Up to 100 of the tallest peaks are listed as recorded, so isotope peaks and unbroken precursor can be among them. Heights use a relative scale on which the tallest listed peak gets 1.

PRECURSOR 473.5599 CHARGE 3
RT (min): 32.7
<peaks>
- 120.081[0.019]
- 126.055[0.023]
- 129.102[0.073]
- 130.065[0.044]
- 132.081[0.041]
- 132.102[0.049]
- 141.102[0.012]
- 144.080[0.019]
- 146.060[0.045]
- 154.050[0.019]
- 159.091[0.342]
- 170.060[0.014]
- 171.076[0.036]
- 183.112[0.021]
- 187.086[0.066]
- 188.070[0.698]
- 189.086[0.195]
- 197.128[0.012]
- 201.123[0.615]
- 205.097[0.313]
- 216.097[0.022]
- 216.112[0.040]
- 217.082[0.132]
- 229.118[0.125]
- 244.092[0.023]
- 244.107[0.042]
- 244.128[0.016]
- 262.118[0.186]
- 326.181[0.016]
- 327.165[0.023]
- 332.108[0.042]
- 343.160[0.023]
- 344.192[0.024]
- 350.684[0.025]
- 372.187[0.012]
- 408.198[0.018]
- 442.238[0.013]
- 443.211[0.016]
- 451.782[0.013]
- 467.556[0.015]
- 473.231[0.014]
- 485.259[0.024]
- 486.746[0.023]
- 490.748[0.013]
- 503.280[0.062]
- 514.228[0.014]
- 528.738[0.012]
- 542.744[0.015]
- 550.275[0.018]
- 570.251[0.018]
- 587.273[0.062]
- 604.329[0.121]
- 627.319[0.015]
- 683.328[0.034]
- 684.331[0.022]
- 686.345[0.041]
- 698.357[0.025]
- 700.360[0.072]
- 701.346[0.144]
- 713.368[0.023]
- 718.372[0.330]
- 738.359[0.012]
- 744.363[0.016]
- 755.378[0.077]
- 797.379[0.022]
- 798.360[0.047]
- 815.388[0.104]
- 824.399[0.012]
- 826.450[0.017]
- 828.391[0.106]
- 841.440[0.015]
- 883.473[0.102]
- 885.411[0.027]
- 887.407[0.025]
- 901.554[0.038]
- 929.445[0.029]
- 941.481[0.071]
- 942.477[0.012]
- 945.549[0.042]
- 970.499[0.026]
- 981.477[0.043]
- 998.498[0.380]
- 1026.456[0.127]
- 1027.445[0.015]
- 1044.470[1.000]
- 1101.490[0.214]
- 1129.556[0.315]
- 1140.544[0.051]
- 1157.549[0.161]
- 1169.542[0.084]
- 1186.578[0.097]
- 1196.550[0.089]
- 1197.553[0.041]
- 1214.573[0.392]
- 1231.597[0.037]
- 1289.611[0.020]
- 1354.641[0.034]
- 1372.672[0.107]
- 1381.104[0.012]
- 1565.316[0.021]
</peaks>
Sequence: SEDKARQGGDLGW
Confidence in the match: 0.99
Modified residues: none; Chemical formula: C59H91N19O22; Cleavages seen: 7 of 12; Observed mass: 1417.658 Da; Order not fixed by the main ion series: S1-E2, K4-Q7
Annotation: immonium W 159.091, y1-H2O+ 187.086, a2+ 189.086, y1+ 205.097, b2+ 217.082, y2-H2O+ 244.107, y2+ 262.118, b3+ 332.108, internal GGDL 343.160, b7++ 408.198, p-H2O+++ 467.556, b10-NH3++ 514.228, b9+ 929.445, b10-H2O+ 1026.456, b10-NH3+ 1027.445, b10+ 1044.470, a11+ 1129.556, b11+ 1157.549, a12+ 1186.578, b12-H2O+ 1196.550, b12-H2O+ isotope 1197.553, b12+ 1214.573

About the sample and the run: Sampled organism(s): Homo sapiens. Experimental condition: strain: C8166; material: T cell line cells; treatment: HIV-1 IIIB infection; extract: HLA class I-bound peptides (W6/32 immunoprecipitation). The analysis was done without digesting the sample with a protease. The instrument used was Orbitrap Fusion Lumos.